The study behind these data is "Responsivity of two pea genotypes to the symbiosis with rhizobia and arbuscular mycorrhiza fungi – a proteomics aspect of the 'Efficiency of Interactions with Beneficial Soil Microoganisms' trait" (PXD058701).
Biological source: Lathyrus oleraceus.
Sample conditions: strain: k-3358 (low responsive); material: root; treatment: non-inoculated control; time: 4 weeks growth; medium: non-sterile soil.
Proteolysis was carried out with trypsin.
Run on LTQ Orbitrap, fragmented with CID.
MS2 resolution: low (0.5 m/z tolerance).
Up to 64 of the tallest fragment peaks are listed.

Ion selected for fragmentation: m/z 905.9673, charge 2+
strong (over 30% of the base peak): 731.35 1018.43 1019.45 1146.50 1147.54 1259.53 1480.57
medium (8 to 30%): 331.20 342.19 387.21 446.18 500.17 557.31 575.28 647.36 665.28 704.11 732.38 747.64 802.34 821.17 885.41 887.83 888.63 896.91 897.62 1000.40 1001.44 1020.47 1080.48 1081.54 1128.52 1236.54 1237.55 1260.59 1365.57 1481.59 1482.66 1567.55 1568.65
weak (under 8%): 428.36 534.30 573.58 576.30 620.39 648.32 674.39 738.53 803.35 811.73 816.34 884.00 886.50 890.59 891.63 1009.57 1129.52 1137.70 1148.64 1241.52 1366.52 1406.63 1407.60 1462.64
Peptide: GLFSFLKDTAGVEDSPK (confident)
PTMs: none
Molecular formula: C82H127N19O27
Theoretical neutral mass: 1809.9149 Da
Bond coverage: 12 of 16
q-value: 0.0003
Order not shown by the fragments: G1-L2, D8-T9, S15-K17
Explained peaks: y10 1018.43, y11 1146.50, y7 731.35, y10 M+1 1019.45, b14 1480.57, y12 1259.53, y11 M+1 1147.54, b14 M+1 1481.59, y3 331.20, prec-H2O^2 896.91, y15^2 821.17, y8 802.34, y14^2 747.64, y12 M+1 1260.59, b6-H2O 647.36, b4-H2O 387.21, y5 575.28, y10-H2O 1000.40, b10 1080.48, b12 1236.54, y7 M+1 732.38, y9-H2O 885.41, b6 665.28, b12 M+1 1237.55, b13 1365.57, y4 446.18, y11-H2O 1128.52, y13^2 704.11, b10 M+1 1081.54, b13 M+1 1366.52, y8 M+1 803.35, y13 1406.63, b9 1009.57, b5-H2O 534.30, y9-H2O M+1 886.50, y6 674.39, y12-H2O 1241.52, b14-H2O 1462.64, b11 1137.70, y13 M+1 1407.60, y5 M+1 576.30